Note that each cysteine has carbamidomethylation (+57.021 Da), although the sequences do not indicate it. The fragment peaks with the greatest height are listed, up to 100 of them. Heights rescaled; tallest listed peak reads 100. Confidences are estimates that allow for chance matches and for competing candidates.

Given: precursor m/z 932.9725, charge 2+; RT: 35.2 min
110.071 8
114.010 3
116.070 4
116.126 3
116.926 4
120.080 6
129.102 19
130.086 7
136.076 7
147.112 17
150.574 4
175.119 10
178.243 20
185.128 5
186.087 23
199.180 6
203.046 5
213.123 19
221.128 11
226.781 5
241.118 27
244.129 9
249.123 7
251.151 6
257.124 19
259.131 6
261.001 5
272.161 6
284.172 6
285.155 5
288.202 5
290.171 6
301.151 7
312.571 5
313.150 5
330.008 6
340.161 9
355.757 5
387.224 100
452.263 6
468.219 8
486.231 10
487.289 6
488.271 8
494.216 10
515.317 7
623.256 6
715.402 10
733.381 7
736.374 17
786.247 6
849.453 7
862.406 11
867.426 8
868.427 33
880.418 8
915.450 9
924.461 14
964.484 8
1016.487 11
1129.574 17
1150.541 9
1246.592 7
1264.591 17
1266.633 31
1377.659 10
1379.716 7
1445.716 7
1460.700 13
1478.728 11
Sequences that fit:
1. NAATQIHLDADNLTPE[+14.0157]K [90%]
Modifications: methylation on E16
Elemental formula: C79H129N23O29
Calculated monoisotopic mass: 1863.9327 Da
Intensity explained: 63%
Backbone bonds with an ion: 13 of 16
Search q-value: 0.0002
Observed mass: 1863.930 Da
Order taken from the database: N1-A2, T4-Q5, A10-D11
Peak identities: {"y1+ +K": 147.112, "y2+ +E[+14.0157]": 290.171, "y3+ +P": 387.224, "y4+ +T": 488.271, "y6+ +NL": 715.402, "y9+ +DAD": 1016.487, "y10+ +L": 1129.574, "y11+ +H": 1266.633, "y12+ +I": 1379.716, "b2+ +NA": 186.087, "b3+ +A": 257.124, "b5+ +TQ": 486.231, "b7+ +IH": 736.374, "b8+ +L": 849.453, "b9+ +D": 964.484, "b11+ +AD": 1150.541, "b12+ +N": 1264.591, "b14+ +LT": 1478.728, "y1-H2O+": 129.102, "y1-NH3+": 130.086, "y2-H2O+": 272.161, "b4-H2O+": 340.161, "b5-H2O+": 468.219, "b12-H2O+": 1246.592, "b14-H2O+": 1460.700, "p-NH3++": 924.461, "internal PE[+14.0157]-CO": 213.123, "internal PE[+14.0157]": 241.118, "internal AAT": 244.129, "internal IH": 251.151, "internal ATQ": 301.151, "H immonium": 110.071}

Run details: Source species: Prevotella intermedia ATCC 25611 = DSM 20706. Experimental condition: strain: ATCC 25611; medium: brain-heart infusion and tryptic soy broth with hemin, vitamin K and cysteine; time: 24 h growth. Protease used: trypsin. Instrument: Orbitrap Fusion Lumos.